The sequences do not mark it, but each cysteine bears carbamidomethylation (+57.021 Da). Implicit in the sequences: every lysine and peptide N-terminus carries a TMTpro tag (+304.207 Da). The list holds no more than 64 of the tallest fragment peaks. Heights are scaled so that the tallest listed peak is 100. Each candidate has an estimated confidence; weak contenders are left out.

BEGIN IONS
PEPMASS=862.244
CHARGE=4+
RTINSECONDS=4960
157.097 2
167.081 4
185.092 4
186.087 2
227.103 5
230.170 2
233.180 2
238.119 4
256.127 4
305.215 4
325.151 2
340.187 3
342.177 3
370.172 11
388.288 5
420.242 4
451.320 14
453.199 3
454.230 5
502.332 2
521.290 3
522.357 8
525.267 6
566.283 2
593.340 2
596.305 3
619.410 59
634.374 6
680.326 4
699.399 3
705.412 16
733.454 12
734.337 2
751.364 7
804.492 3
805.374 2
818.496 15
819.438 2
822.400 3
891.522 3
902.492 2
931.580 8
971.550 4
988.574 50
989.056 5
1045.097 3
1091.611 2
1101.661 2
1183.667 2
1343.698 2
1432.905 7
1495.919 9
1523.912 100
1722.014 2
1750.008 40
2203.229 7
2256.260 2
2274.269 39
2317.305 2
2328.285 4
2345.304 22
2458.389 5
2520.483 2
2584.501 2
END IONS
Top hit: DTIALLCKPEPELNAAIPSANPAK
Probability: 99%
Modifications: only the fixed ones; Theoretical neutral mass: 3444.9472 Da; Explained intensity: 90%; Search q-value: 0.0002; Source protein: Programmed cell death 6-interacting protein (Pdcd6ip, Q9QZA2); Position in protein: 523-546; Residues the ladder does not order: P9-E10, P11-L13
Peak assignments: 1523.912 b8; 619.410 y3; 988.574 y7; 1750.008 b10; 2274.269 b15; 2345.304 b16; 705.412 b4; 818.496 b5; 451.320 y1; 733.454 y4; 370.172 internal PSAN; 1495.919 a8; 522.357 y2; 931.580 b6; 2203.229 b14; 525.267 internal PELNA; 634.374 b3; 2458.389 b17; 227.103 internal PE; 454.230 internal PELN; 305.215 tag ion; 680.326 internal PEPELN; 167.081 internal PS-H2O; 238.119 internal PSA-H2O; 256.127 internal PSA; 971.550 y7-NH3; 420.242 b1; 185.092 internal PS; 2328.285 b16-NH3; 891.522 y6; 1045.097 b13++; 804.492 y5; 340.187 internal PEL; 453.199 internal PEPE; 596.305 internal PELNAA; 521.290 b2; 1722.014 a10; 566.283 internal PEPEL; 157.097 internal PS-CO; 593.340 internal CK; 1091.611 b7; 2256.260 b15-H2O; 1101.661 y8; 186.087 internal NA; 819.438 internal CKPE; 2317.305 a16

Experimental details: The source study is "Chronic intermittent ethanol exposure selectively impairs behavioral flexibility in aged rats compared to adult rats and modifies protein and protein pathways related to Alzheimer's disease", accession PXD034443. The biological source of the sample is Rattus norvegicus. Conditions of this sample: material: hippocampus; time: aged (70 weeks old at start); tmt mix: ethanol gavage and water gavage rats; fraction: 8. The peptides come from proteins digested with trypsin. Spectrometer: Q Exactive HF.